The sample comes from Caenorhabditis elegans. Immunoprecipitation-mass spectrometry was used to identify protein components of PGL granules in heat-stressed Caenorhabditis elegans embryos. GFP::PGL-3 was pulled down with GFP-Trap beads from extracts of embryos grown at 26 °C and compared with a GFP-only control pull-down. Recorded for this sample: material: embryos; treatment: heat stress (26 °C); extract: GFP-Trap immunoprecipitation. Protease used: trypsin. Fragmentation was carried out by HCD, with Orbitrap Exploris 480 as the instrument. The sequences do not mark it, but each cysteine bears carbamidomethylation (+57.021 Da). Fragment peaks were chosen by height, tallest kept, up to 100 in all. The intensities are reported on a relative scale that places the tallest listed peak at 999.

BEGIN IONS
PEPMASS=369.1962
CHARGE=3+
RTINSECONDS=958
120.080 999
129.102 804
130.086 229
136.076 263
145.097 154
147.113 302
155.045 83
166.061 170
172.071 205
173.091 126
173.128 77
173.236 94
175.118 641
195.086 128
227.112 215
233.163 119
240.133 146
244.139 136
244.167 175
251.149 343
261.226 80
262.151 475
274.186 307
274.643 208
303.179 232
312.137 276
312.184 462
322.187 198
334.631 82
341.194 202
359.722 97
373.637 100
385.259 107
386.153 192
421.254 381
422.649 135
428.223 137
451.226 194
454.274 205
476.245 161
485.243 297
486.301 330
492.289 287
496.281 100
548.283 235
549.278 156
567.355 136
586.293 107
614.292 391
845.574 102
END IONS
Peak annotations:
175.118	y1
274.186	y2
421.254	y3
492.289	y4
244.139	b2
341.194	b3
428.223	b4
485.243	b5
614.292	b6
227.112	b2-NH3
586.293	a6
120.080	F immonium
Top hit: SRPSGEAFVR, probability 0.99
Modifications: none
Chemical formula: C47H76N16O15
Calculated mass: 1104.5676 Da
Error: -0.8 ppm
Share of listed intensity explained: 35%
Bond coverage: 8 of 9
Protein match: RRM domain-containing protein (hrpf-2, Q8MXR2)
Position in protein: 197-206
Species: Caenorhabditis elegans
Measured neutral mass: 1104.567 Da